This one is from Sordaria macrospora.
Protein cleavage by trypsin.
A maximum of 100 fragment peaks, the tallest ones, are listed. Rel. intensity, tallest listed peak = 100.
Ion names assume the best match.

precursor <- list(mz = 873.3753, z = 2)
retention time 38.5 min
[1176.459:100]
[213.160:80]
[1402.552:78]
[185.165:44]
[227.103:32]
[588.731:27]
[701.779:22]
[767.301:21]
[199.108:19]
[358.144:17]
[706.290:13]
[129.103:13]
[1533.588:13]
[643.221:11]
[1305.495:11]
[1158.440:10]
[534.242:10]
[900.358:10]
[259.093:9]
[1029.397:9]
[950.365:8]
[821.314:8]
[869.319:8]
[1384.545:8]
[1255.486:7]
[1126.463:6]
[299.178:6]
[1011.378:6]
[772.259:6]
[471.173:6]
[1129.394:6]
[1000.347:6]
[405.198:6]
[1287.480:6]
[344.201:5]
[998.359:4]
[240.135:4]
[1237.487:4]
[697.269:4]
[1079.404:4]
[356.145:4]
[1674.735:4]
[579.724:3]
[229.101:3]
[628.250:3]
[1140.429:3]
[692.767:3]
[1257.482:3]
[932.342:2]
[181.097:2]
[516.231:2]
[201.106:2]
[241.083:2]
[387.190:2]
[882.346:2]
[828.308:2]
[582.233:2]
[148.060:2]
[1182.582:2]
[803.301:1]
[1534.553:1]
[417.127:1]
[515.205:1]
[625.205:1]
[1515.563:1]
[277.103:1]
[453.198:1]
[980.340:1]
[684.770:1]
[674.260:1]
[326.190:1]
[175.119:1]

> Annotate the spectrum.
148.06 [y1], 185.17 [a2], 199.11 [PE-CO internal], 201.11 [MP-CO internal], 213.16 [b2], 227.10 [PE internal], 229.10 [MP internal], 259.09 [y2-H2O], 277.10 [y2], 326.19 [b3-H2O], 344.20 [b3], 356.15 [EPE internal], 358.14 [MPE internal], 387.19 [y3-H2O], 405.20 [y3], 417.13 [EDGD internal], 453.20 [PEPE internal], 471.17 [PEED internal], 516.23 [y4-H2O], 534.24 [y4], 579.72 [y10-H2O++], 588.73 [y10++], 643.22 [PEEDGD internal], 692.77 [y12-H2O++], 697.27 [PEPEED internal], 701.78 [y12++], 706.29 [y6], 767.30 [y13++], 803.30 [y7-H2O], 821.31 [y7], 932.34 [y8-H2O], 950.37 [y8], 1079.40 [y9], 1158.44 [y10-H2O], 1176.46 [y10], 1287.48 [y11-H2O], 1305.50 [y11], 1384.55 [y12-H2O], 1402.55 [y12], 1533.59 [y13]

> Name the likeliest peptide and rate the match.
LVMPEPEEDGDEKEE (99%)

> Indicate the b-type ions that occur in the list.
b2 and b3.

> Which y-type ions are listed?
y1, y2, y3, y4, y6, y7, y8, y9, y10, y11, y12 and y13.